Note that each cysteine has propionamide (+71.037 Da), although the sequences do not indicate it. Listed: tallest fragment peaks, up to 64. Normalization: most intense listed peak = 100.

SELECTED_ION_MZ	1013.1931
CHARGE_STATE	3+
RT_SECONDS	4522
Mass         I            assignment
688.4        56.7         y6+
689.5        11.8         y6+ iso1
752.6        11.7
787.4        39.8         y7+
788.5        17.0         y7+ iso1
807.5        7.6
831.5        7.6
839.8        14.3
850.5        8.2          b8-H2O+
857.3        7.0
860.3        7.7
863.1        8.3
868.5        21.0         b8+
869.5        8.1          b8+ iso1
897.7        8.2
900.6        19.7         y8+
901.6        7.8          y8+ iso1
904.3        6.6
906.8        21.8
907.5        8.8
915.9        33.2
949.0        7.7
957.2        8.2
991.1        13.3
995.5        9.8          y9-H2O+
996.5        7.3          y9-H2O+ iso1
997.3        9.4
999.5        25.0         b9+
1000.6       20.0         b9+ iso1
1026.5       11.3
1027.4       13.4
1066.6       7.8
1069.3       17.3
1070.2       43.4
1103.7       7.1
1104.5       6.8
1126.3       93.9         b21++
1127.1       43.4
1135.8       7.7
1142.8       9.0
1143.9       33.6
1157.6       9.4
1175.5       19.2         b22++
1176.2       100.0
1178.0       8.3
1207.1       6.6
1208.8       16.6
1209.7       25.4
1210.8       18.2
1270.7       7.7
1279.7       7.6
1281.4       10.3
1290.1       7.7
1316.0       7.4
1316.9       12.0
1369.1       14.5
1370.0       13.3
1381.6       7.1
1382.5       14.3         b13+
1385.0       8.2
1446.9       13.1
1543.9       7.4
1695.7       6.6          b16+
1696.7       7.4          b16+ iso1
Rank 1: LPQGVEMIMPGDNITVEAELIVPIAMEK
Confidence: 90%
Modified residues: none | Error: -0.4 ppm | Matched intensity: 37% | Backbone bonds with an ion: 7 of 27 | Measured neutral mass: 3036.557 Da | Order not shown by the fragments: L1-I8, P10-N13, I14-V16, E17-L20, P23-K28

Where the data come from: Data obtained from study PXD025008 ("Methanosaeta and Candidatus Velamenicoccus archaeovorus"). Digestion enzyme: trypsin. Data were collected with CID fragmentation on LTQ Orbitrap Velos. Fragment m/z values are accurate only to about 0.5.